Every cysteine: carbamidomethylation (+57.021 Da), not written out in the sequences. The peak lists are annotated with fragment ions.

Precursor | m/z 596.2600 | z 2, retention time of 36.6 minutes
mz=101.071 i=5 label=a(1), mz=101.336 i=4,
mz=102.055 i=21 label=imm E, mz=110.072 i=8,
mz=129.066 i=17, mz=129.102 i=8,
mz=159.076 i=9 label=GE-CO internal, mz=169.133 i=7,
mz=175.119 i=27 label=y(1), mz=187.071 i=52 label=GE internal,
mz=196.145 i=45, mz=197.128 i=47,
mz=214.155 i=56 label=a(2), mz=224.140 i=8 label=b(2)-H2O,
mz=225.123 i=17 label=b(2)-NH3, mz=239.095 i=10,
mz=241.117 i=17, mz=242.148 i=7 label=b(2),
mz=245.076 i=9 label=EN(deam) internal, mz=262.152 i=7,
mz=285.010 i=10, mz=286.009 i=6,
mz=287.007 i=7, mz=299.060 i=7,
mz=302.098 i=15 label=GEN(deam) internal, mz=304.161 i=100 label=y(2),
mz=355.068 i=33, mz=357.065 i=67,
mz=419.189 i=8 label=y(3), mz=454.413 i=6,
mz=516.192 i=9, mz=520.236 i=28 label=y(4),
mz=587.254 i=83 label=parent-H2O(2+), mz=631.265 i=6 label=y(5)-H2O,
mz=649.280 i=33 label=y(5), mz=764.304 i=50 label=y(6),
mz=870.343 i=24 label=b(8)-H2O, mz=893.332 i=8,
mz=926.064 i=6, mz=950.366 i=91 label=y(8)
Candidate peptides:
1) QIGEN(deam)ETDER (very strong)
Elemental formula: C46H74N14O23
Monoisotopic mass: 1190.5051 Da
Explained intensity: 66%

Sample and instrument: Organism: Homo sapiens. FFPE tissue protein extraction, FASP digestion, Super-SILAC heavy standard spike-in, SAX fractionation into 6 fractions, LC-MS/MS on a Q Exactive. The protease used was trypsin. Spectra were acquired by HCD fragmentation.